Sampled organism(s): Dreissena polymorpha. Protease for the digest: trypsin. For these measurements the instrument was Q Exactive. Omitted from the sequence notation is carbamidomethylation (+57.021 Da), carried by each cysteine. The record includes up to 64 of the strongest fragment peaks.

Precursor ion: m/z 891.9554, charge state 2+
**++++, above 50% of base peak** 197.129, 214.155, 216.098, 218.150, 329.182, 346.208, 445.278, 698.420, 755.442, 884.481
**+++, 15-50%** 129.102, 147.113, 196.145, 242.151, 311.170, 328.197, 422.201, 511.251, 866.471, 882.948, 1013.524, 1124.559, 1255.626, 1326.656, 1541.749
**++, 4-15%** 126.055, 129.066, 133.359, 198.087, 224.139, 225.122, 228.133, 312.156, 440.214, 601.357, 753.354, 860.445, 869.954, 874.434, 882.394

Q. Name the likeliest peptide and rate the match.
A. QISQANQEEGPGVVQAK, probability 0.99

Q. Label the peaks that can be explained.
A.
129.102 y(1)-H2O
147.113 y(1)
198.087 int SQ-H2O
214.155 a(2)
216.098 int SQ
218.150 y(2)
224.139 b(2)-H2O
225.122 b(2)-NH3
228.133 int VQ
242.151 b(2)
311.170 b(3)-H2O
312.156 b(3)-NH3
328.197 y(3)-H2O
329.182 b(3)
346.208 y(3)
440.214 b(4)-NH3
445.278 y(4)
511.251 b(5)-NH3
698.420 y(7)
753.354 b(7)-NH3
755.442 y(8)
866.471 y(9)-H2O
882.394 b(8)-NH3
882.948 prec-H2O++
884.481 y(9)
1013.524 y(10)
1124.559 y(11)-NH3
1255.626 y(12)
1326.656 y(13)
1541.749 y(15)

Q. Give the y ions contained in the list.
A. y1, y2, y3, y4, y7, y8, y9, y10, y12, y13 and y15.

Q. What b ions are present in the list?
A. b2 and b3.

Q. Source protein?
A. ATPase V1 complex subunit H C-terminal domain-containing protein (DPMN_183171, A0A9D4I3D5), residues 523 to 539.

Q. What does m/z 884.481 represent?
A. Assignment for m/z 884.481: y(9), i.e. the last 9 residues (EGPGVVQAK), charge 1+.